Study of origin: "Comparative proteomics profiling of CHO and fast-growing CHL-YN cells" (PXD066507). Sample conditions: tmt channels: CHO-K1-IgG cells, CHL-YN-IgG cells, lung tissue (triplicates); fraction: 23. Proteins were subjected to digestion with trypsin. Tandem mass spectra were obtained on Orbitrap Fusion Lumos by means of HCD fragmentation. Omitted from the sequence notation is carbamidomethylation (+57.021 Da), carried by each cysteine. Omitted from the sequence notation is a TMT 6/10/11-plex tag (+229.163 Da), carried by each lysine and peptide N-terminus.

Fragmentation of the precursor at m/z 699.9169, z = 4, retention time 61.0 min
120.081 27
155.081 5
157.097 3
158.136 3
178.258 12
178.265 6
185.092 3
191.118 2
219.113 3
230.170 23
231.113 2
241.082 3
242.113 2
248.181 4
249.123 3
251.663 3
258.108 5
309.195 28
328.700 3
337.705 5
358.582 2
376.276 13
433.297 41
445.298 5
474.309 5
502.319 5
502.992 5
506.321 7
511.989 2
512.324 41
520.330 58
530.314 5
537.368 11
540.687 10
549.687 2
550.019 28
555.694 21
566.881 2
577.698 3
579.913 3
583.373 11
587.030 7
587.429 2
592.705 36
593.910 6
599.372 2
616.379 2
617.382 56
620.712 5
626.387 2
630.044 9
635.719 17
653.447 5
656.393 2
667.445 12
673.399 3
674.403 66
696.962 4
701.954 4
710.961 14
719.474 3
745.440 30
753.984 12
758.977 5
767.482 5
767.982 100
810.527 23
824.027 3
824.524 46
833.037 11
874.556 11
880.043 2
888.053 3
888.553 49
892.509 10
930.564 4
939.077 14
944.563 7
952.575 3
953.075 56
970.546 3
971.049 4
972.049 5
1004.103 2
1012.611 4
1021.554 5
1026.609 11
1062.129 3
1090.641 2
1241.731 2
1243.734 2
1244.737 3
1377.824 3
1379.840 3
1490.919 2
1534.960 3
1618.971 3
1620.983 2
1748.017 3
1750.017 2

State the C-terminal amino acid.
Lysine (K)

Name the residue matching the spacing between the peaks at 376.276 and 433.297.
Measured gap 57.021 versus residue mass 57.021: a match to glycine (G).

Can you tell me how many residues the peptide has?
The peptide is 17 residues long.

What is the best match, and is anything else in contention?
KKELFSNLQEFAGPSGK (prob. 99%)

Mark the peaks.
m/z 376.276: y1
m/z 433.297: y2
m/z 520.330: y3
m/z 617.382: y4
m/z 309.195: y4++
m/z 674.403: y5
m/z 337.705: y5++
m/z 745.440: y6
m/z 892.509: y7
m/z 1021.554: y8
m/z 587.429: b1
m/z 537.368: b3++
m/z 358.582: b3+++
m/z 593.910: b4++
m/z 667.445: b5++
m/z 445.298: b5+++
m/z 710.961: b6++
m/z 474.309: b6+++
m/z 1534.960: b7
m/z 767.982: b7++
m/z 512.324: b7+++
m/z 824.524: b8++
m/z 550.019: b8+++
m/z 888.553: b9++
m/z 592.705: b9+++
m/z 953.075: b10++
m/z 635.719: b10+++
m/z 1026.609: b11++
m/z 1062.129: b12++
m/z 1090.641: b13++
m/z 502.319: y3-H2O
m/z 251.663: y3-H2O++
m/z 599.372: y4-H2O
m/z 656.393: y5-H2O
m/z 328.700: y5-H2O++
m/z 701.954: b6-H2O++
m/z 758.977: b7-H2O++
m/z 880.043: b9-NH3++
m/z 944.563: b10-NH3++
m/z 155.081: internal GP
m/z 157.097: internal PS-CO
m/z 185.092: internal PS
m/z 191.118: internal FA-CO
m/z 219.113: internal FA
m/z 242.113: internal GPS
m/z 258.108: internal QE
m/z 120.081: F immonium
m/z 230.170: cleaved tag